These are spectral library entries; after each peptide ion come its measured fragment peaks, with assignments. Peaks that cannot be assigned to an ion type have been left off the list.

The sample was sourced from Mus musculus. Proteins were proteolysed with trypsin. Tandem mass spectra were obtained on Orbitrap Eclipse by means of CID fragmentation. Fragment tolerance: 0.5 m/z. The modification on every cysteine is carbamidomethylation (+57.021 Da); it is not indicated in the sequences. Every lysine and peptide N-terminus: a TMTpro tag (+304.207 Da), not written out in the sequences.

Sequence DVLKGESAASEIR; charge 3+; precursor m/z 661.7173
288.1,29.1 "y2"
420.3,14.8 "b1"
519.3,6.8 "b2"
533.0,14.7 "b4²⁺"
625.9,17.8 "b6²⁺"
632.3,6.0 "b3"
646.5,4.3 "y6"
704.9,6.6 "b8²⁺"
733.3,20.5 "y7"
740.5,12.9 "b9²⁺"
782.5,34.5 "y12²⁺"
784.0,12.2 "b10²⁺"
839.7,30.2 "b11-H2O²⁺"
848.5,100.0 "b11²⁺"
905.0,26.5 "b12²⁺"
919.5,16.7 "y9"
How sure: 99%